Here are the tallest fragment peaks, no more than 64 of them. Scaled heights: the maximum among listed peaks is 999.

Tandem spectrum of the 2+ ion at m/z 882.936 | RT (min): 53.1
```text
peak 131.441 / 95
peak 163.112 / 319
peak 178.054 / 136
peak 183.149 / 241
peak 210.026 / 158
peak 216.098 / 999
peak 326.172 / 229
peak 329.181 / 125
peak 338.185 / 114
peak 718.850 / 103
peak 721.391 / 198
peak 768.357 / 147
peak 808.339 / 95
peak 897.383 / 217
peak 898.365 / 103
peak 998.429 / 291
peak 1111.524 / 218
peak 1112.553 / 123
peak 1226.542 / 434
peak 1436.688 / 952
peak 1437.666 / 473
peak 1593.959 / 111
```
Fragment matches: [(338.19, "y2 +YR"), (768.36, "y6"), (897.38, "y7 +E"), (998.43, "y8 +T"), (1111.52, "y9 +L"), (1226.54, "y10 +D"), (1436.69, "y12 +PI"), (718.85, "y12++"), (216.10, "b2 +TN"), (329.18, "b3 +L"), (326.17, "internal PID")]
Peptide call: TNLPIDLTEAETEYR
Probability: 99%
Close rivals: none
Modified residues: none
Chemical formula: C76H121N19O29
Calculated mass: 1763.8578 Da
Explained intensity: 65%
Backbone bonds with an ion: 8 of 14
Observed mass: 1763.857 Da

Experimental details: Enzyme used for proteolysis: trypsin. For these measurements the instrument was Q Exactive and fragmentation was done by HCD.